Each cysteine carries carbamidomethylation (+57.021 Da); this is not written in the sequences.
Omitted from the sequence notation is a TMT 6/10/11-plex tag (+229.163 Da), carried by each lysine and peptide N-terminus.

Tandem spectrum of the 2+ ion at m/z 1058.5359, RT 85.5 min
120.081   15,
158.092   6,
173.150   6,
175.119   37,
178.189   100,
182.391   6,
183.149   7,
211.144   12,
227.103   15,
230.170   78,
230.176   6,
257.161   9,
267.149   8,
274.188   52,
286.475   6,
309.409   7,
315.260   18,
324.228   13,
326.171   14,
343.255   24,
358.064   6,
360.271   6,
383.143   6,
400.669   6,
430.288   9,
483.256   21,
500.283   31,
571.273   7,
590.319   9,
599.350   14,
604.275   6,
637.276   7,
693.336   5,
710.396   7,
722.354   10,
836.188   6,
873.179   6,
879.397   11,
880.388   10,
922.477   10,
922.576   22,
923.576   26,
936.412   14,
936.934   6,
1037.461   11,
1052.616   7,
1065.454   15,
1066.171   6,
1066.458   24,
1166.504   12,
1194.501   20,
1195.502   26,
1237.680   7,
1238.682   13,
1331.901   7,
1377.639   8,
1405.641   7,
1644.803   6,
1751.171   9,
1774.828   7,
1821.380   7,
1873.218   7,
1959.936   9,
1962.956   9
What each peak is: 175.12 -> y1+, 274.19 -> y2+, 500.28 -> y4+, 599.35 -> y5+, 922.58 -> y8+, 1237.68 -> y11+, 343.26 -> b1+, 430.29 -> b2+, 590.32 -> b3+, 879.40 -> b5+, 936.41 -> b6+, 1065.45 -> b7+, 1194.50 -> b8+, 158.09 -> y1-NH3+, 257.16 -> y2-NH3+, 483.26 -> y4-NH3+, 315.26 -> a1+, 1037.46 -> a7+, 1166.50 -> a8+, 324.23 -> int. PLI, 326.17 -> int. VPE, 230.17 -> tag ion, 923.58 -> y8+ isotope, 1195.50 -> b8+ isotope
Best match: LSCCEGEEPLIVPEVR (high, 99%)
Modifications: only the fixed ones
Mass error: +1.4 ppm
Share of listed intensity explained: 54%
Backbone bonds with an ion: 11 of 15
Protein's organism: Homo sapiens
Neutral mass: 2115.057 Da
Termini: one end was not made by the enzyme

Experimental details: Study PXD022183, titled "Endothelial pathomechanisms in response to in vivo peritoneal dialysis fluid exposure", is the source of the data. The specimen is from Homo sapiens. The protein sample was treated with trypsin for digestion. Setup: Q Exactive, HCD.